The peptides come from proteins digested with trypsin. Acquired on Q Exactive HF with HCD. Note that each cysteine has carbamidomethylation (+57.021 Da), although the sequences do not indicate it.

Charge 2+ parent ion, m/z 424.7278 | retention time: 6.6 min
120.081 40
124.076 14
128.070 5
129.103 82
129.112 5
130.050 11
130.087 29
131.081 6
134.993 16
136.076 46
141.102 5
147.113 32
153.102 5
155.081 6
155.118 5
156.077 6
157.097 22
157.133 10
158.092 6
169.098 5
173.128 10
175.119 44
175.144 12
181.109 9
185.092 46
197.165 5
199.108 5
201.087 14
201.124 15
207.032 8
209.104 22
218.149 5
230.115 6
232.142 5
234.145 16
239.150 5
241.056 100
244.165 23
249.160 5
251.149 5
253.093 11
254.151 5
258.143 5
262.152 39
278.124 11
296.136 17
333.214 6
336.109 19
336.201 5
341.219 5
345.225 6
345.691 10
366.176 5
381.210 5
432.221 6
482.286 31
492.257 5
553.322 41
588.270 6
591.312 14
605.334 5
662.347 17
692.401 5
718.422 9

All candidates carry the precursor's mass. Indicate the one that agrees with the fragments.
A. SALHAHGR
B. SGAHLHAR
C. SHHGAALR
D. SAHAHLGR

D = SAHAHLGR.

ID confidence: secure, 99%
Fragment ions: 175.119 y1, 232.142 y2, 345.225 y3, 482.286 y4, 553.322 y5, 345.691 y6(2+), 381.210 y7(2+), 296.136 b3, 158.092 y1-17, 278.124 b3-18, 131.081 a2